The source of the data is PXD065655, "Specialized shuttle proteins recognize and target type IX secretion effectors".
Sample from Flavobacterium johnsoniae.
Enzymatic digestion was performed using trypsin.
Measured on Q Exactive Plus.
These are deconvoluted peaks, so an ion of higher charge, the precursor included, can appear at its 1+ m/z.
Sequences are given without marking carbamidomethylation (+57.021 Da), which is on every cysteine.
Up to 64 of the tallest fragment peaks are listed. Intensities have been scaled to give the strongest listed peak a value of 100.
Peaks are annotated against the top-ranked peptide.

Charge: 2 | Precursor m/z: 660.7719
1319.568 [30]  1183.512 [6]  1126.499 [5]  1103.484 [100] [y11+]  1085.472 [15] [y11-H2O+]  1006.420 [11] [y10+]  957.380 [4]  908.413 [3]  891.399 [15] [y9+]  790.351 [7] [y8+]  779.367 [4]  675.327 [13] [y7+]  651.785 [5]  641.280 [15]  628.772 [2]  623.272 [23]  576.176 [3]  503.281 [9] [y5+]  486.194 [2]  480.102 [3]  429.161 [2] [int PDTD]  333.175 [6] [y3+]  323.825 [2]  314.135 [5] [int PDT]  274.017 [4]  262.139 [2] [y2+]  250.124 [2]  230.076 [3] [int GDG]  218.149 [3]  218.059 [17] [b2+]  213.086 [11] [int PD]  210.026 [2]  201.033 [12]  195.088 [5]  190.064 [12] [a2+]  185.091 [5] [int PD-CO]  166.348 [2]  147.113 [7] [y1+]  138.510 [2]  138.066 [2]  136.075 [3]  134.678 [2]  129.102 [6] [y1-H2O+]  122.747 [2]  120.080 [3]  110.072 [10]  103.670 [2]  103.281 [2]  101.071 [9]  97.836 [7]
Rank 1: GCPDTDGDGIADK, 99%
Chemical formula: C51H81N15O24S
Precursor mass error: -0.5 ppm
Explained intensity: 58%
Cleavages seen: 9 of 12
Neutral mass: 1319.529 Da